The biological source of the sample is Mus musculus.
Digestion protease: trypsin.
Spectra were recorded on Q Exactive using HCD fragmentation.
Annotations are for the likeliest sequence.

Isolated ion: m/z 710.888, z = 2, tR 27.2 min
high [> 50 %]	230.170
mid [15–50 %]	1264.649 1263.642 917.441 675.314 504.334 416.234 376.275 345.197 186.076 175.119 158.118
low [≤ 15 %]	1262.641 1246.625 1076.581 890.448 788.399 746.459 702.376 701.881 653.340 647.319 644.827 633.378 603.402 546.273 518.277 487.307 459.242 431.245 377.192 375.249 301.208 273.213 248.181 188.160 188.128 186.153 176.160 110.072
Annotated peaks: 376.275 = y1 +K(tmt), 504.334 = y2 +Q, 633.378 = y3 +E, 746.459 = y4 +L, 1076.581 = y7 +NSE, 345.197 = b1 +(tmt)-D, 459.242 = b2 +N, 546.273 = b3 +S, 675.314 = b4 +E, 788.399 = b5 +L, 917.441 = b6 +E, 487.307 = y2-NH3, 431.245 = a2, 518.277 = a3, 647.319 = a4, 701.881 = prec-H2O++, 702.376 = prec-NH3++, 230.170 = whole tag
Likeliest peptide: (tmt)-DNSELEQK(tmt)
Estimated confidence: 0.99
PTMs: a TMT 6/10/11-plex tag on the N-terminus and a TMT 6/10/11-plex tag on K8; Chemical formula: C54[13C]8H103N13[15N]2O22; Monoisotopic mass: 1419.7611 Da; Intensity explained: 54%; Bonds covered: 7 of 7; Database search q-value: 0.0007; Protein: DNA repair protein RAD50 (Rad50, P70388); Taxon: Mus musculus; Order not shown by the fragments: none